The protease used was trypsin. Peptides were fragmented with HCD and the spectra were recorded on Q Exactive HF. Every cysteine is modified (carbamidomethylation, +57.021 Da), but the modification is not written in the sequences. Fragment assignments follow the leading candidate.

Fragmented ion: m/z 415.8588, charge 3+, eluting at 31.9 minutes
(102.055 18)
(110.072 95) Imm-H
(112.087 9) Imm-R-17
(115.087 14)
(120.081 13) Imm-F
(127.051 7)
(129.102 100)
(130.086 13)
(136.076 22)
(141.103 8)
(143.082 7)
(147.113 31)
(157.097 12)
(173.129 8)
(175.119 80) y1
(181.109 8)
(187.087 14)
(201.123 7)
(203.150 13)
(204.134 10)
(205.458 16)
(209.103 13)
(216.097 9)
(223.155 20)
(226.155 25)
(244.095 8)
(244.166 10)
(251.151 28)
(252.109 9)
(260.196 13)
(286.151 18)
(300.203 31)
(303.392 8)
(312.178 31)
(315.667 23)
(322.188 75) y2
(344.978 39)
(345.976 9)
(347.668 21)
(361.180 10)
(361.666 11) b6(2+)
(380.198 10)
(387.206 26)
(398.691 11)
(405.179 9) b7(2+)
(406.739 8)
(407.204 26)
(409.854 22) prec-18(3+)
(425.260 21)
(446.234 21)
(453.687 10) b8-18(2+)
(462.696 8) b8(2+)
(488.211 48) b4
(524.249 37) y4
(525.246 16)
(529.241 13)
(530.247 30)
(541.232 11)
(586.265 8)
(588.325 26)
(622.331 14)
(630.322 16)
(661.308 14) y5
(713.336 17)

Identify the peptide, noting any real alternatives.
DRDTPHSDFR
Match confidence: 0.99

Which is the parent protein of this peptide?
RNA-binding protein 6 (RBM6, P78332), residues 249 to 258.